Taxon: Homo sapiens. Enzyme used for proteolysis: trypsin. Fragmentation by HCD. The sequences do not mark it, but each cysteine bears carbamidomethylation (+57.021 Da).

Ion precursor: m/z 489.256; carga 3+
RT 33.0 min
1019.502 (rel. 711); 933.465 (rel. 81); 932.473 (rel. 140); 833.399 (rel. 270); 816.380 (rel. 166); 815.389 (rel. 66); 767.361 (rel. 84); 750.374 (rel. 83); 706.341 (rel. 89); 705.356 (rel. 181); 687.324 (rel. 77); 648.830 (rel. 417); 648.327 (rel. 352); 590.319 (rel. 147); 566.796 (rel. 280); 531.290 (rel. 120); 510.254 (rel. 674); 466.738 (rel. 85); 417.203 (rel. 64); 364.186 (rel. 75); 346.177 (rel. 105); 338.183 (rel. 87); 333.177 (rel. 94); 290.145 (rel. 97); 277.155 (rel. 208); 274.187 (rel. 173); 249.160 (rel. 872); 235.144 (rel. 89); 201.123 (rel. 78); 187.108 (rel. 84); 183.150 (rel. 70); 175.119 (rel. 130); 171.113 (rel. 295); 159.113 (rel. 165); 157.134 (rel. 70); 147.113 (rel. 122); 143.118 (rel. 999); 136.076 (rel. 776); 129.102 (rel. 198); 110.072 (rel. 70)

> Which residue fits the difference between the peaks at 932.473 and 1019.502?
The distance between the peaks is 87.029, which fits the residue mass of serine (S), 87.032.

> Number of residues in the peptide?
13 residues in total.

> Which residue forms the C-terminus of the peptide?
Lysine, symbol K.

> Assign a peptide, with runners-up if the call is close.
#1 AVYISVQDKEGEK - secure, 99%

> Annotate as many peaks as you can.
y(1) 147.113, y(3) 333.177, y(5) 590.319, y(7) 833.399, y(7)^2 417.203, y(8) 932.473, y(8)^2 466.738, y(9) 1019.502, y(9)^2 510.254, y(10)^2 566.796, y(11)^2 648.327, b(2) 171.113, y(1)-H2O 129.102, y(7)-H2O 815.389, y(7)-NH3 816.380, a(2) 143.118, SV-CO internal 159.113, SV internal 187.108, IS internal 201.123, YI-CO internal 249.160, YI internal 277.155, YIS-H2O internal 346.177, YIS internal 364.186, imm(Y) 136.076, y(11)^2 M+1 648.830